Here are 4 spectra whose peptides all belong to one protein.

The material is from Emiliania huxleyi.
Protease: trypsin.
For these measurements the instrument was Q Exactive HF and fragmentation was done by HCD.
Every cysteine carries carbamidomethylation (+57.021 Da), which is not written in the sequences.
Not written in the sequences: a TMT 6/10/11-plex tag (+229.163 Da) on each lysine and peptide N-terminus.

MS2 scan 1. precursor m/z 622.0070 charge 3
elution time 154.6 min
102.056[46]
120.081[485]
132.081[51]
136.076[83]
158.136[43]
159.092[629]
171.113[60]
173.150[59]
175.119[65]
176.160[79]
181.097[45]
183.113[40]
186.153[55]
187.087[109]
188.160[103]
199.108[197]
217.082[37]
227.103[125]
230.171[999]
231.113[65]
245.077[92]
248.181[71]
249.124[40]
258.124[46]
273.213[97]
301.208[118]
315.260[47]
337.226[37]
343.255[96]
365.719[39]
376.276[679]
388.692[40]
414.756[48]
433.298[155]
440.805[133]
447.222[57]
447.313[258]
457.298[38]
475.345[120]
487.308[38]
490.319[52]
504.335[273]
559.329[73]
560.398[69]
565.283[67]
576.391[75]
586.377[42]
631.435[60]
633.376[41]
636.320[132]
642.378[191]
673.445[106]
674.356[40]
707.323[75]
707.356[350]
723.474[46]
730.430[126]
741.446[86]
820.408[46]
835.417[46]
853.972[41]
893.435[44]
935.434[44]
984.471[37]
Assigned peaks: 102.056 -> Imm-E; 136.076 -> Imm-Y; 159.092 -> Imm-W; 230.171 -> intact tag; 365.719 -> y5^2; 376.276 -> y1; 433.298 -> y2; 487.308 -> y3-17; 504.335 -> y3; 565.283 -> b3; 633.376 -> y4; 636.320 -> b4; 707.356 -> b5; 730.430 -> y5; 893.435 -> b6
Call: DGYAAWAAVPEAGK (0.99)
Another precursor seems to contribute: M(+15.99)NTDLDEAVALAK, 3+, precursor 622.34. Ions: 447.313 -> y2; 560.398 -> y3; 631.435 -> y4; 707.323 -> b4; 820.408 -> b5; 935.434 -> b6

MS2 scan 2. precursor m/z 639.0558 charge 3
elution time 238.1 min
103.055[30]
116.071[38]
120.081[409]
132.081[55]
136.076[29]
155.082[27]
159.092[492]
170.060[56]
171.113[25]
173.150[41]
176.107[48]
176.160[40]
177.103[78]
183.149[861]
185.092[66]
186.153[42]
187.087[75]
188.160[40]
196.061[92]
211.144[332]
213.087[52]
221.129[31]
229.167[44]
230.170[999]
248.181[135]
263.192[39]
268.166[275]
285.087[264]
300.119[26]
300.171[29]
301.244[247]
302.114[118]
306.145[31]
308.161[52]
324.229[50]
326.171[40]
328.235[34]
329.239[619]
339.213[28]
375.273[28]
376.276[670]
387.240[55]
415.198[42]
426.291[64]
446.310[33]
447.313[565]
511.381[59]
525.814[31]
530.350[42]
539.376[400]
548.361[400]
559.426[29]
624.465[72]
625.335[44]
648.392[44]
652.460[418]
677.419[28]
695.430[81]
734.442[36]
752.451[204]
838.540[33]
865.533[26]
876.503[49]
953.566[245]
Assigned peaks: 120.081 -> Imm-F; 159.092 -> Imm-W; 171.113 -> int. LG; 183.149 -> int. PL-28; 185.092 -> int. DP-28; 211.144 -> int. PL; 213.087 -> int. DP; 230.170 -> intact tag; 268.166 -> int. PLG; 300.171 -> int. LW; 301.244 -> a1; 302.114 -> int. WD; 306.145 -> int. GFT; 324.229 -> int. PLL; 326.171 -> int. DPL; 329.239 -> b1; 339.213 -> y4-18^2; 376.276 -> y1; 415.198 -> int. LWD; 426.291 -> b2; 447.313 -> y2; 511.381 -> a3; 530.350 -> y3-18; 539.376 -> b3; 548.361 -> y3; 624.465 -> a4; 625.335 -> int. PLLWD; 652.460 -> b4; 677.419 -> y4-18; 695.430 -> y4; 734.442 -> y5-18; 752.451 -> y5; 838.540 -> b5; 865.533 -> y6; 953.566 -> b6
Call: VPLLWDPLGFTAK (0.99)

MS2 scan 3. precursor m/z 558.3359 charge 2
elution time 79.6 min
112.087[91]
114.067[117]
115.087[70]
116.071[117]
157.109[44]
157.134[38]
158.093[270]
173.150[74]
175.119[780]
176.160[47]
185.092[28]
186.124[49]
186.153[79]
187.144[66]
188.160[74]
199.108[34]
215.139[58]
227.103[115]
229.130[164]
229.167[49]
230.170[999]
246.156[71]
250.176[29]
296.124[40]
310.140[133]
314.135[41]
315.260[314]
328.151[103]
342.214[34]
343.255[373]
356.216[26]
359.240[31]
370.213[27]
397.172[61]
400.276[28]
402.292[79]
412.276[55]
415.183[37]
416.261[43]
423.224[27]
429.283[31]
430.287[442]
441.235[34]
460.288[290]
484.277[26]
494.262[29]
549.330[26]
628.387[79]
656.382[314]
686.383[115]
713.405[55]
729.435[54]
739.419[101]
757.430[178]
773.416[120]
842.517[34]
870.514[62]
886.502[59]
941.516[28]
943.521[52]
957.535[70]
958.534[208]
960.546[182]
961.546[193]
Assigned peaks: 112.087 -> Imm-R-17; 157.109 -> y1-18; 158.093 -> y1-17; 175.119 -> y1; 185.092 -> int. SP; 187.144 -> int. TL-28; 199.108 -> int. PE-28; 215.139 -> int. TL; 227.103 -> int. PE; 229.130 -> y2-17; 230.170 -> intact tag; 246.156 -> y2; 296.124 -> int. SPE-18; 310.140 -> int. PET-18; 314.135 -> int. SPE; 315.260 -> a1; 328.151 -> int. PET; 342.214 -> y3-17; 343.255 -> b1; 359.240 -> y3; 402.292 -> a2; 412.276 -> b2-18; 415.183 -> int. SPET; 430.287 -> b2; 441.235 -> int. PETL; 460.288 -> y4; 549.330 -> precursor-18^2; 628.387 -> a4; 656.382 -> b4; 686.383 -> y6; 729.435 -> a5; 739.419 -> b5-18; 757.430 -> b5; 773.416 -> y7; 842.517 -> a6; 870.514 -> b6
Call: LSPETLAR (0.99)

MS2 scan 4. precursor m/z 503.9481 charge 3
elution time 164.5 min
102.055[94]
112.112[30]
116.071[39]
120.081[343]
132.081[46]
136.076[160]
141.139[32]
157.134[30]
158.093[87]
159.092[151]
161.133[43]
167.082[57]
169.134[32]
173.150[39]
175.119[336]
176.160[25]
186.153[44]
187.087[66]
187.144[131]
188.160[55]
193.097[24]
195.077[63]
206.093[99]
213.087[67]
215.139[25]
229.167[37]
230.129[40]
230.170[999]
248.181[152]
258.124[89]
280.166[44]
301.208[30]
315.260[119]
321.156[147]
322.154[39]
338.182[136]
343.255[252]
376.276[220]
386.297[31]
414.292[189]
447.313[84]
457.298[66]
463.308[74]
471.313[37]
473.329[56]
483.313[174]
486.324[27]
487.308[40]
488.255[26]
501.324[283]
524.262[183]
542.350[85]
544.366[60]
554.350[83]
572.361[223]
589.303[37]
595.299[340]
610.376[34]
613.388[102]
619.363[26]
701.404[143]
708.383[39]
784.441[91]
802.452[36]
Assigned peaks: 102.055 -> Imm-E; 136.076 -> Imm-Y; 158.093 -> y1-17; 159.092 -> Imm-W; 175.119 -> y1; 187.144 -> int. TL-28; 215.139 -> int. TL; 230.129 -> int. AW-28; 230.170 -> intact tag; 258.124 -> int. AW; 315.260 -> a1; 321.156 -> y2-17; 338.182 -> y2; 343.255 -> b1; 386.297 -> a2; 414.292 -> b2; 473.329 -> a3; 483.313 -> b3-18; 501.324 -> b3; 524.262 -> y3; 544.366 -> a4; 554.350 -> b4-18; 572.361 -> b4; 595.299 -> y4; 701.404 -> b5; 708.383 -> y5; 784.441 -> b6-18; 802.452 -> b6
Call: IASAETLAWYR (0.99)

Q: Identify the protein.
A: Light harvesting protein (Lhcf10_2, R1DCN2).

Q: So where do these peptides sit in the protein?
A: IASAETLAWYR (55-65), DGYAAWAAVPEAGK (110-123), VPLLWDPLGFTAK (154-166), LSPETLAR (167-174).

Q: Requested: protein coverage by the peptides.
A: Together they cover 46 out of 210 residues (22%).